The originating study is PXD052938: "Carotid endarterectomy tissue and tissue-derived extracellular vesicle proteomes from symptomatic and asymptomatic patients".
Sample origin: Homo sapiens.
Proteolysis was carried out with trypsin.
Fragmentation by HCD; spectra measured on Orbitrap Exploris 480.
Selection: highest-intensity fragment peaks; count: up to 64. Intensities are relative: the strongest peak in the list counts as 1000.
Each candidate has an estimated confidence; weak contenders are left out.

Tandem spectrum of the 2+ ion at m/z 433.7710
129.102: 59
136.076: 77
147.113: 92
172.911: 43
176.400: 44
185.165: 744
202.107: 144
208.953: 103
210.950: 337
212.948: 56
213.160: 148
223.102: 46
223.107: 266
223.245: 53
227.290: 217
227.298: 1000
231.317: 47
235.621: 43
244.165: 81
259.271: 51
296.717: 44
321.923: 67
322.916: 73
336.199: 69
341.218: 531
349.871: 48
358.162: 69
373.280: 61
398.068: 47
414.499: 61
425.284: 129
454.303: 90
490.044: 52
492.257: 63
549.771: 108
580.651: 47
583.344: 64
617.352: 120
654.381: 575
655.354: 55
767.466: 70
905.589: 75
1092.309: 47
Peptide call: VIAELPPK
Match confidence: 99%
Share of listed intensity explained: 39%; Cleavages seen: 7 of 7; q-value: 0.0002; Observed mass: 865.527 Da
Ion assignments:
m/z 185.165: a2
m/z 654.381: y6
m/z 341.218: y3
m/z 213.160: b2
m/z 147.113: y1
m/z 454.303: y4
m/z 244.165: y2
m/z 767.466: y7
m/z 583.344: y5
m/z 129.102: y1-H2O